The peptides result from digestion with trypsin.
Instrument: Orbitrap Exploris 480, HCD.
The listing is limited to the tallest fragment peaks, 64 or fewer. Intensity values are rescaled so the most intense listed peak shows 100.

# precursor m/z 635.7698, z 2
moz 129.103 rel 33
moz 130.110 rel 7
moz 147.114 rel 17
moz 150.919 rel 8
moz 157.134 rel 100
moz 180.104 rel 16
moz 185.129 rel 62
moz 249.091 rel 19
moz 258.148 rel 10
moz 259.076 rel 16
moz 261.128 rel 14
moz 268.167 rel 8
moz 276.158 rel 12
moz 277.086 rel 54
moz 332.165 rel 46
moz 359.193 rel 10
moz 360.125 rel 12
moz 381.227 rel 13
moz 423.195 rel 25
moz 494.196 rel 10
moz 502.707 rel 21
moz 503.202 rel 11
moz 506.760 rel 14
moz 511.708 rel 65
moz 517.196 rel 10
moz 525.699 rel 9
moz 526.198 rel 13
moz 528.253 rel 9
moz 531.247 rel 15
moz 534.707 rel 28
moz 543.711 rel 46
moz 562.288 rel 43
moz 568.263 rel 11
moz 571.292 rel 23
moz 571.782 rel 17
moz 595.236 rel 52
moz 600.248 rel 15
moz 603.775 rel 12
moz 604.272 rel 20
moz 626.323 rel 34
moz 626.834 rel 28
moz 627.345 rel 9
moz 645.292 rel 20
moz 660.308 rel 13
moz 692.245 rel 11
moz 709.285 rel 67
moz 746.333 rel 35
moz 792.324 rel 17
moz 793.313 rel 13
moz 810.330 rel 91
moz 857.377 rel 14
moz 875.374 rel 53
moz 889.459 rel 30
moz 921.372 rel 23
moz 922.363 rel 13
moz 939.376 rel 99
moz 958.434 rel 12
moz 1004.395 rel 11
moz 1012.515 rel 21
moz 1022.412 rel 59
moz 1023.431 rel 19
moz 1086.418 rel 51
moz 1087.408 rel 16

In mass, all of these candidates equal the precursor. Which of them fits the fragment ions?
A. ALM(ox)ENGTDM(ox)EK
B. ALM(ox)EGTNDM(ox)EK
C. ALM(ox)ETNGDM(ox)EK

ALM(ox)ETNGDM(ox)EK, labeled C. The b and y ion matches total 10 for A, 10 for B and 12 for C.

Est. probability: 0.99
Fragment matches: 147.114 [y1 +K]; 276.158 [y2 +E]; 423.195 [y3 +M(ox)]; 595.236 [y5 +GD]; 709.285 [y6 +N]; 810.330 [y7 +T]; 939.376 [y8 +E]; 1086.418 [y9 +M(ox)]; 543.711 [y9 2+]; 600.248 [y10 2+ +L]; 185.129 [b2 +AL]; 332.165 [b3 +M(ox)]; 129.103 [y1-H2O]; 258.148 [y2-H2O]; 359.193 [y3-CH4SO]; 531.247 [y5-CH4SO]; 692.245 [y6-NH3]; 746.333 [y7-CH4SO]; 792.324 [y7-H2O]; 793.313 [y7-NH3]; 875.374 [y8-CH4SO]; 921.372 [y8-H2O]; 922.363 [y8-NH3]; 1022.412 [y9-CH4SO]; 511.708 [y9-CH4SO 2+]; 534.707 [y9-H2O 2+]; 268.167 [b3-CH4SO]; 157.134 [a2]; 603.775 [prec-CH4SO 2+]; 249.091 [internal M(ox)E-CO]; 259.076 [internal M(ox)E-H2O]; 261.128 [internal LM(ox)]; 277.086 [internal M(ox)E]